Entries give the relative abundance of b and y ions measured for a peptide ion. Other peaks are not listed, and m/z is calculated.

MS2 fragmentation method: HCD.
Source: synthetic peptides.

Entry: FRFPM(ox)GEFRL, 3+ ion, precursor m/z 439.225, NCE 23
    132.102  300 = y1
    226.126  300 = b3²⁺
    274.653  2600 = b4²⁺
    288.203  200 = y2
    304.177  1000 = b2
    348.170  4700 = b5²⁺
    376.681  600 = b6²⁺
    433.215  1899 = y7²⁺
    435.271  4199 = y3
    441.202  500 = b7²⁺
    451.245  4700 = b3
    506.750  1000 = y8²⁺
    564.314  900 = y4
    584.800  1899 = y9²⁺
    621.336  10000 = y5
    695.333  600 = b5
    752.355  600 = b6
    768.371  900 = y6

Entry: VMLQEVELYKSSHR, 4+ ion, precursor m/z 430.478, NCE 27
    175.119  1500 = y1
    231.116  2500 = b2
    307.672  1300 = y5²⁺
    344.200  900 = b3
    373.537  300 = y9³⁺
    389.204  2900 = y6²⁺
    399.210  800 = y3
    445.746  3899 = y7²⁺
    472.259  1300 = b4
    486.242  6699 = y4
    496.932  800 = y12³⁺
    510.267  10000 = y8²⁺
    559.801  4299 = y9²⁺
    601.301  2300 = b5
    614.337  2300 = y5
    624.323  5698 = y10²⁺
    688.352  3999 = y11²⁺
    744.894  1300 = y12²⁺
    777.400  1899 = y6
    890.484  700 = y7

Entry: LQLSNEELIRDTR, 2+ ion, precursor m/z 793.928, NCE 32
    175.119  700 = y1
    242.150  1700 = b2
    276.167  10000 = y2
    355.234  200 = b3
    391.194  300 = y3
    451.756  200 = y7²⁺
    616.815  100 = y10²⁺
    673.357  300 = y11²⁺
    737.386  200 = y12²⁺
    773.463  200 = y6
    1196.663  100 = b10
    1232.623  200 = y10
    1311.690  5098 = b11
    1345.707  200 = y11
    1412.738  100 = b12

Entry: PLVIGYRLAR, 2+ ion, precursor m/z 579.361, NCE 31
    175.119  10000 = y1
    211.144  8799 = b2
    310.213  5098 = b3
    423.297  1200 = b4
    474.293  2500 = y8²⁺
    530.835  1200 = y9²⁺
    735.426  2100 = y6
    848.510  2000 = y7
    947.578  1200 = y8
    983.604  3601 = b9

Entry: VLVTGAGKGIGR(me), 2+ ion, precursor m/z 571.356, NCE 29
    189.135  800 = y1
    213.160  7700 = b2
    246.156  400 = y2
    301.193  100 = y6²⁺
    312.228  1600 = b3
    336.711  100 = y7²⁺
    365.222  1500 = y8²⁺
    413.276  800 = b4
    415.746  6602 = y9²⁺
    416.262  2400 = y4
    465.280  10000 = y10²⁺
    470.297  100 = b5
    521.822  4099 = y11²⁺
    541.334  400 = b6
    544.357  700 = y5
    601.378  2800 = y6
    672.415  1400 = y7
    729.437  5200 = y8
    830.484  8501 = y9
    929.553  4600 = y10